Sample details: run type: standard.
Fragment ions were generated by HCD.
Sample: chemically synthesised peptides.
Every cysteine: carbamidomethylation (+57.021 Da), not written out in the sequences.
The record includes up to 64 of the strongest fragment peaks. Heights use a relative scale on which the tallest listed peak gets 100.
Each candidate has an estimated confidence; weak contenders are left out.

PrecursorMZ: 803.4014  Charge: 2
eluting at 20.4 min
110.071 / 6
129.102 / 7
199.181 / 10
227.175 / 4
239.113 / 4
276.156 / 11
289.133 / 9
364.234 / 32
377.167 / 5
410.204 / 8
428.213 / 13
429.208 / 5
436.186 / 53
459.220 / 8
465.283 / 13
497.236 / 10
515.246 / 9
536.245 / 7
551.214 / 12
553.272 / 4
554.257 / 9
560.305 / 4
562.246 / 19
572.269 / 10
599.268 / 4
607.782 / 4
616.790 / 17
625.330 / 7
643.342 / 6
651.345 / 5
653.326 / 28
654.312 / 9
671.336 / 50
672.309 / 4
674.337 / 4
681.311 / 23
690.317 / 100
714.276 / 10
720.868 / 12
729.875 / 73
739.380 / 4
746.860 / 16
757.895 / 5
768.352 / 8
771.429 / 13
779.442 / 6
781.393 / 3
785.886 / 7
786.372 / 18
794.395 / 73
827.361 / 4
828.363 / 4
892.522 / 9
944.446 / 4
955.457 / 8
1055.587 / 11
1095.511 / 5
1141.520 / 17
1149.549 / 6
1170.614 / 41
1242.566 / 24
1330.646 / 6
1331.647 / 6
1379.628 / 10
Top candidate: IIHTGEKLYDCKE [0.99]
Formula: C70H112N18O23S; Precursor error: +0.9 ppm; Cleavages seen: 11 of 12; Measured neutral mass: 1604.788 Da; Stretches of unproven order: G5-E6
Fragment matches: {"H immonium": 110.071, "a2": 199.181, "b2": 227.175, "internal HT": 239.113, "y2": 276.156, "internal CK": 289.133, "b3": 364.234, "y3": 436.186, "b4": 465.283, "y4": 551.214, "b6": 651.345, "y11-H2O 2+": 681.311, "y11 2+": 690.317, "y5": 714.276, "b12-H2O 2+": 720.868, "b12 2+": 729.875, "y12 2+": 746.860, "b7": 779.442, "parent-H2O 2+": 794.395, "y6": 827.361, "y6 13C": 828.363, "b8": 892.522, "y7": 955.457, "b9": 1055.587, "y9": 1141.520, "b10": 1170.614, "y10": 1242.566, "b11": 1330.646, "b11 13C": 1331.647, "y11": 1379.628}